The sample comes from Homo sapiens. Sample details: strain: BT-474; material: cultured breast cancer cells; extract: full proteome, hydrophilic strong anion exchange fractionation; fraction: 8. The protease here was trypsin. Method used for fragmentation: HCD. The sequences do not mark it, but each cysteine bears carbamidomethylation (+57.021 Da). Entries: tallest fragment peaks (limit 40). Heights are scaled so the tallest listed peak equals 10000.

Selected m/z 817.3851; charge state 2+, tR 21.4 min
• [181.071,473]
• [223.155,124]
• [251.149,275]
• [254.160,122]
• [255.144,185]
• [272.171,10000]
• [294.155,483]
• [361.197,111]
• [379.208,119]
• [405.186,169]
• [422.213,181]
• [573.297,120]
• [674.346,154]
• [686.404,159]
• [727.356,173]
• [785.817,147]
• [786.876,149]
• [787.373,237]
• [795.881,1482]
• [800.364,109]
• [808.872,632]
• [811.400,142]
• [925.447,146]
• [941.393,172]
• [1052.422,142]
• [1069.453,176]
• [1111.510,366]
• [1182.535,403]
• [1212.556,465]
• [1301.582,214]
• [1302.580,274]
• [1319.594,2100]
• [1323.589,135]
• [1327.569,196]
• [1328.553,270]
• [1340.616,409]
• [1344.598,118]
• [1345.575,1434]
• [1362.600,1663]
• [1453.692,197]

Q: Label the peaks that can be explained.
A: 181.071 b1, 254.160 y2-18, 255.144 y2-17, 272.171 y2, 294.155 b2, 405.186 b3-17, 422.213 b3, 573.297 y5, 674.346 y6, 727.356 y13^2, 808.872 parent-17^2, 811.400 y7, 925.447 y8, 1111.510 y10, 1212.556 y11, 1323.589 y12-17, 1340.616 y12, 1344.598 b12-18, 1345.575 b12-17, 1362.600 b12, 1453.692 y13

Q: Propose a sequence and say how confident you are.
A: [Carbamyl]-HLQTGENHTSVDPR
Certainty: 99%
Not ruled out: none found

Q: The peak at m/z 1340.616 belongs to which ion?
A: m/z 1340.616 corresponds to y12, i.e. the last 12 residues (QTGENHTSVDPR), charge 1+.

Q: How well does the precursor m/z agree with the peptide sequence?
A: The mass error is -2.9 ppm, as the calculated m/z is 817.3875.